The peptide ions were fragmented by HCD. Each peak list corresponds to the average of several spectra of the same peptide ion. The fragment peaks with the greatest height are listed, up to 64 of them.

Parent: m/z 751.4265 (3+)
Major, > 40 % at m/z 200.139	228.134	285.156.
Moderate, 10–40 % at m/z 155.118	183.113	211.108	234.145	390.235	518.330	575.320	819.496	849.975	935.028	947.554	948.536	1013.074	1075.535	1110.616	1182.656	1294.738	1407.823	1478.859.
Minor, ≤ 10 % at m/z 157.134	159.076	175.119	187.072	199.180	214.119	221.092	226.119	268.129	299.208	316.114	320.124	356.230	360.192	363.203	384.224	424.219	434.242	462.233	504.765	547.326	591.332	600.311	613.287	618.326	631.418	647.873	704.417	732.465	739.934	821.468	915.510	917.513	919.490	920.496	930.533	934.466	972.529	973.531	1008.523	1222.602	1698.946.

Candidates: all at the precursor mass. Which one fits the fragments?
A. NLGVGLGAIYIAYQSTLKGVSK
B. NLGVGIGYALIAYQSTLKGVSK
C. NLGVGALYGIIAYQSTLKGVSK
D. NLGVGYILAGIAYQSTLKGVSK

NLGVGIGYALIAYQSTLKGVSK, choice B.

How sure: 99%
Peak identities:
234.145,y2
390.235,y4
518.330,y5
631.418,y6
732.465,y7
819.496,y8
947.554,y9
1110.616,y10
591.332,y11 2+
1294.738,y12
647.873,y12 2+
1407.823,y13
704.417,y13 2+
1478.859,y14
739.934,y14 2+
821.468,y15 2+
1698.946,y16
849.975,y16 2+
935.028,y18 2+
1013.074,y20 2+
228.134,b2
285.156,b3
384.224,b4
930.533,y9-NH3
211.108,b2-NH3
268.129,b3-NH3
424.219,b5-NH3
200.139,a2
356.230,a4
214.119,GVG internal
221.092,GY internal
299.208,LKG internal